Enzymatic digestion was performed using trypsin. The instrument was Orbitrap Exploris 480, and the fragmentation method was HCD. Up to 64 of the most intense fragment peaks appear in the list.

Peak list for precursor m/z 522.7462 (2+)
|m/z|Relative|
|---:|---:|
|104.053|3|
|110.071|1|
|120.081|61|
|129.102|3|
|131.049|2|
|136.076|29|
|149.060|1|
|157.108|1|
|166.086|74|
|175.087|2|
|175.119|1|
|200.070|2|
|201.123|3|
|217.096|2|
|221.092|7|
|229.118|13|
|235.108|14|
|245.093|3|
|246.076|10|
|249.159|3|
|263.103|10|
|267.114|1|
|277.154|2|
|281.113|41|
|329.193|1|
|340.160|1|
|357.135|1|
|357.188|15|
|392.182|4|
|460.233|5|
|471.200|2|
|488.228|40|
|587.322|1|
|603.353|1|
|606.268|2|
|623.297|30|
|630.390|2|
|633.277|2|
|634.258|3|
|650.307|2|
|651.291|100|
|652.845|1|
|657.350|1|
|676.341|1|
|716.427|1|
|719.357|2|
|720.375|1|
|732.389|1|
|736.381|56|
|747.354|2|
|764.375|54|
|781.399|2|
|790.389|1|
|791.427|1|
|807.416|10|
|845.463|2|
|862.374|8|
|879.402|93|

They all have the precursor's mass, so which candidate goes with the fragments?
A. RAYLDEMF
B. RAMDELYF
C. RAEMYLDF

C. Number of matched b and y ions: 2 for A, 2 for B and 7 for C.

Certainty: 99%
Interpreted peaks: 104.053 = immonium M, 120.081 = immonium F, 136.076 = immonium Y, 166.086 = y1+, 201.123 = internal-LD-CO, 229.118 = internal-LD, 249.159 = internal-YL-CO, 263.103 = y2-H2O+, 277.154 = internal-YL, 281.113 = y2+, 329.193 = a3+, 340.160 = b3-NH3+, 357.188 = b3+, 392.182 = internal-YLD, 460.233 = a4+, 471.200 = b4-NH3+, 488.228 = b4+, 623.297 = a5+, 633.277 = b5-H2O+, 634.258 = b5-NH3+, 651.291 = b5+, 736.381 = a6+, 747.354 = b6-NH3+, 764.375 = b6+, 862.374 = b7-NH3+, 879.402 = b7+